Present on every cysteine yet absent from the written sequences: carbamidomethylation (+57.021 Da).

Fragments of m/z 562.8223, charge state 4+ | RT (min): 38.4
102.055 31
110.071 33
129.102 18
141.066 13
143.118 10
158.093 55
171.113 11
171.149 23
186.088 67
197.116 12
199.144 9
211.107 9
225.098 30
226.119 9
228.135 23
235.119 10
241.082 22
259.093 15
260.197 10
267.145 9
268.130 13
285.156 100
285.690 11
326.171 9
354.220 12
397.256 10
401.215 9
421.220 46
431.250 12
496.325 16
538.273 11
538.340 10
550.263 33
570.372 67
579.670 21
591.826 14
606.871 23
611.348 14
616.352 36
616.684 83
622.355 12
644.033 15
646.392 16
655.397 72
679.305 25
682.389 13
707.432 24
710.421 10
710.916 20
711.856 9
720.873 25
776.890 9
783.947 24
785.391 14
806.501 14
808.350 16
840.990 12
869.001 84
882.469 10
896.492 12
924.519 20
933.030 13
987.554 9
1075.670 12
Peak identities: 102.06 is imm. E | 110.07 is imm. H | 129.10 is y1-H2O | 143.12 is AV-CO internal | 158.09 is a2 | 171.11 is AV internal | 171.15 is VV-CO internal | 186.09 is b2 | 199.14 is VV internal | 226.12 is QP internal | 228.14 is VQ internal | 235.12 is PH internal | 267.15 is b3-H2O | 268.13 is b3-NH3 | 285.16 is b3 | 285.69 is y5 2+ | 354.22 is y6 2+ | 538.34 is y10 2+ | 570.37 is y5 | 579.67 is y16 3+ | 606.87 is y11 2+ | 622.36 is y17 3+ | 655.40 is y12 2+ | 682.39 is b7 | 707.43 is y6 | 710.92 is y13-NH3 2+ | 783.95 is y14 2+ | 806.50 is y7 | 869.00 is y16 2+ | 924.52 is y17-NH3 2+ | 933.03 is y17 2+ | 1075.67 is y10
Top hit: NAVVQGLEQPHGLVVHPLRGK
Est. probability: 99%
Modifications: none | Molecular formula: C100H166N32O27 | Calculated monoisotopic mass: 2247.2600 Da | Precursor mass error: +0.0 ppm | Bonds covered: 11 of 20 | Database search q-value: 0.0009 | Source protein: Prolow-density lipoprotein receptor-related protein 1 (LRP1, Q07954) | Protein positions: 1695-1715 | Neutral mass: 2247.260 Da

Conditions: The specimen is from Homo sapiens. Recorded for this sample: run type: fraction series; material: purified dynactin complex from brain; treatment: BS3 crosslinking; dose: 1.5 mM BS3; time: 2 hours crosslinking at 4 °C; extract: strong cation exchange crosslink enrichment; fraction: SCX fractions 22-23. Proteolysis was carried out with trypsin. Data acquired on Orbitrap Fusion Lumos.